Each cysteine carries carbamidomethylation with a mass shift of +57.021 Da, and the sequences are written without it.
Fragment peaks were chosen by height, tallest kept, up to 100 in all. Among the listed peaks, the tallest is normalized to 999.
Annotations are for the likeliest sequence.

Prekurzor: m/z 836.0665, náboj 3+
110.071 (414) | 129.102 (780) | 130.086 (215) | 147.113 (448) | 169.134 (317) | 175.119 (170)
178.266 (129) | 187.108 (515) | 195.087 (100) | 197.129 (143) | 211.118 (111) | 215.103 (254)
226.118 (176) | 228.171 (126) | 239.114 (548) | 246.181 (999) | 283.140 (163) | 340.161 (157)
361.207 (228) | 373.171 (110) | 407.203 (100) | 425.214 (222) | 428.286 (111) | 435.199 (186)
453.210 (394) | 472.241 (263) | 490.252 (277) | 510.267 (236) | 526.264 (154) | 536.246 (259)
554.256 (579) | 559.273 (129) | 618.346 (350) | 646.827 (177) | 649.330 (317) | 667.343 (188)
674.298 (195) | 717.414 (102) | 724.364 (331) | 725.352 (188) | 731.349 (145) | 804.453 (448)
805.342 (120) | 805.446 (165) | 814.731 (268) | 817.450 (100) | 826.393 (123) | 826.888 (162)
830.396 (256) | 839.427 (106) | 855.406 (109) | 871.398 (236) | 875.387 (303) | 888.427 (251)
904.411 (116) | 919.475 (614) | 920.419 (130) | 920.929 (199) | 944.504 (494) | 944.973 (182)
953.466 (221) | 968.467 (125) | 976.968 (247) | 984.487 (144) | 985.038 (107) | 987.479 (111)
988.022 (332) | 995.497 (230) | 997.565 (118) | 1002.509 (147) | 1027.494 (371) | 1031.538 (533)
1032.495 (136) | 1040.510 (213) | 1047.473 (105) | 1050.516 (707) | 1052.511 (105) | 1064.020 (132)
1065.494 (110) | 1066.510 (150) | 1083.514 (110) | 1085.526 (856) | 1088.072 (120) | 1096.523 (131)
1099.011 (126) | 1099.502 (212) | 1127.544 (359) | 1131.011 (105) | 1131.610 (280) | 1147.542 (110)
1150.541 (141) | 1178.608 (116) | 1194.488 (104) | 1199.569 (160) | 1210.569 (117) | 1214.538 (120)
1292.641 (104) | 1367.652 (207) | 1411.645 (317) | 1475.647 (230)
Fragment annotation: 147.113: y1 | 246.181: y2 | 361.207: y3 | 490.252: y4 | 618.346: y5 | 717.414: y6 | 804.453: y7 | 919.475: y8 | 1050.516: y9 | 1178.608: y10 | 1292.641: y11 | 646.827: y11^2+ | 920.419: y16^2+ | 976.968: y17^2+ | 1027.494: y18^2+ | 215.103: b2 | 453.210: b4 | 554.256: b5 | 667.343: b6 | 724.364: b7 | 871.398: b8 | 984.487: b9 | 1099.502: b10 | 1214.538: b11 | 1131.011: b20^2+ | 129.102: y1-H2O | 130.086: y1-NH3 | 228.171: y2-H2O | 472.241: y4-H2O | 1032.495: y9-H2O | 888.427: y16-CH4SO^2+ | 944.973: y17-CH4SO^2+ | 995.497: y18-CH4SO^2+ | 435.199: b4-H2O | 536.246: b5-H2O | 649.330: b6-H2O | 1150.541: b11-CH4SO | 187.108: a2 | 425.214: a4 | 526.264: a5 | 814.731: prec-CH4SO^3+ | 830.396: prec-NH3^3+ | 211.118: internal TH-CO | 239.114: internal TH | 340.161: internal THT | 373.171: internal KED | 110.071: imm H | 920.929: y16^2+ iso1
Proposed peptide: DVTHTLGM[+15.9949]LDDNKMDSVKEDVK, near certain
Error: +2.0 ppm
Matched intensity: 59%
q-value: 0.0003
From protein: Structural maintenance of chromosomes protein 4 (SMC4, Q12267)
Neutral mass: 2505.178 Da
Order not fixed by the main ion series: D1-V2, T3-H4

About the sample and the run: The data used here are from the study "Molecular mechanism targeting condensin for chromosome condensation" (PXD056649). Sampled organism(s): Saccharomyces cerevisiae. Experimental condition: material: recombinant full-length Sgo1 with condensin holo-complex; treatment: BS3 crosslinking; extract: gel band, GluC then trypsin digest. Digested with trypsin. The spectra were recorded on Orbitrap Fusion Lumos.